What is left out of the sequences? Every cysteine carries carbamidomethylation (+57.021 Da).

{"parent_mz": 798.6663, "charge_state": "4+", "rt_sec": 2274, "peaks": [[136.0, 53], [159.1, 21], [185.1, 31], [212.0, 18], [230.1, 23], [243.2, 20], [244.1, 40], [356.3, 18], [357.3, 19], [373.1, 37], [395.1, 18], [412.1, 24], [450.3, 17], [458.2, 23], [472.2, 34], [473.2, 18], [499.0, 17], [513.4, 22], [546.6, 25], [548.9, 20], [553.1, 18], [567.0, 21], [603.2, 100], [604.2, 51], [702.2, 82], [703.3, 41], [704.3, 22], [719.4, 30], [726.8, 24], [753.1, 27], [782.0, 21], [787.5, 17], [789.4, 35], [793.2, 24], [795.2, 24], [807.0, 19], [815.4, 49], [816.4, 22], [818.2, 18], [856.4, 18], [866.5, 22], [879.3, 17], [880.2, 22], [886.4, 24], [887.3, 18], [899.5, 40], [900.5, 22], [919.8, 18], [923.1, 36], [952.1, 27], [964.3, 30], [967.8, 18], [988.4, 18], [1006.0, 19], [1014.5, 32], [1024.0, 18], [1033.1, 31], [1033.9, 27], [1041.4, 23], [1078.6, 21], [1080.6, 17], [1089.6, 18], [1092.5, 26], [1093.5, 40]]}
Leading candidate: TGAYCIPVLEQIDPTKDYIQALVMVPTR (prob. 99%)
Monoisotopic mass: 3190.6406 Da
Taxon: Drosophila melanogaster
Neutral mass: 3190.636 Da
Residues whose order the peaks leave open: T1-G2, Y4-C5, I6-D13, T15-Y18, P26-R28
Annotation: 603.2 y5+; 702.2 y6+; 136.0 immonium Y; 604.2 y5+ isotope; 815.4 y7+; 703.3 y6+ isotope; 373.1 y3+; 472.2 y4+; 1014.5 y9+; 1033.1 b18++; 886.4 y8+; 230.1 b3+; 816.4 y7+ isotope; 866.5 y15++; 159.1 b2+; 818.2 y14++; 988.4 y25+++; 1089.6 b19++; 212.0 b3-H2O+; 887.3 y8+ isotope; 553.1 b5+; 1024.0 b18-H2O++; 1080.6 b19-H2O++

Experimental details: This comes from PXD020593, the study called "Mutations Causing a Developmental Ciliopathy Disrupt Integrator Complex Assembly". The study's record names Drosophila melanogaster and Homo sapiens. The sample: strain: S2. The peptides result from digestion with trypsin. The experiment used Orbitrap Fusion as its mass spectrometer. Fragment m/z values are accurate only to about 0.5.